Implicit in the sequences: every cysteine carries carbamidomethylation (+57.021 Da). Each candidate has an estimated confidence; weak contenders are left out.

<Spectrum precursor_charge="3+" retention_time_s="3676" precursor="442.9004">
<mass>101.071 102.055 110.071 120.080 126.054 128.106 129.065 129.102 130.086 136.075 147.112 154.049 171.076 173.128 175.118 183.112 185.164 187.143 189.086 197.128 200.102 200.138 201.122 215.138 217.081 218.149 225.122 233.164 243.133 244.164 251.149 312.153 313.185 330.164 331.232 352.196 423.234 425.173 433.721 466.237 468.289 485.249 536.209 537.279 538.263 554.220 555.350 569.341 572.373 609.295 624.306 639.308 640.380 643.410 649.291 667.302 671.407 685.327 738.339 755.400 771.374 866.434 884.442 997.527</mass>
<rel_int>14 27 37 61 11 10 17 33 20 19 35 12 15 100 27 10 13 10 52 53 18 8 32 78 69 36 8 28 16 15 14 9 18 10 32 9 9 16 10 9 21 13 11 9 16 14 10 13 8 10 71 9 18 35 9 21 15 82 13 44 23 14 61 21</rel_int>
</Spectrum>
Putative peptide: ISEIEDATHLAK
How sure: very strong, 99%
Mods: none
Formula: C57H95N15O21
Calculated monoisotopic mass: 1325.6827 Da
Precursor error: -2.5 ppm
Explained intensity: 40%
Cleavages seen: 10 of 11
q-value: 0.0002
Order not shown by the fragments: I1-S2
Interpreted peaks: 147.11: y1, 218.15: y2, 331.23: y3, 468.29: y4, 569.34: y5, 640.38: y6, 755.40: y7, 884.44: y8, 997.53: y9, 201.12: b2, 330.16: b3, 129.10: y1-H2O, 130.09: y1-NH3, 200.14: y2-H2O, 866.43: y8-H2O, 433.72: y8-H2O^2, 183.11: b2-H2O, 312.15: b3-H2O, 173.13: a2, 352.20: internal THL, 423.23: internal ATHL, 425.17: internal DATH, 102.06: immonium E, 110.07: immonium H

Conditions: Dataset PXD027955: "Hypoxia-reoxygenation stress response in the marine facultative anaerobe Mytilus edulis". The sample was taken from Mytilus edulis. Conditions of this sample: material: digestive gland mitochondria; extract: phosphoprotein enrichment; treatment: hypoxia-reoxygenation (10 min anoxia, 15 min reoxygenation). Protease for the digest: trypsin. For these measurements the instrument was Q Exactive.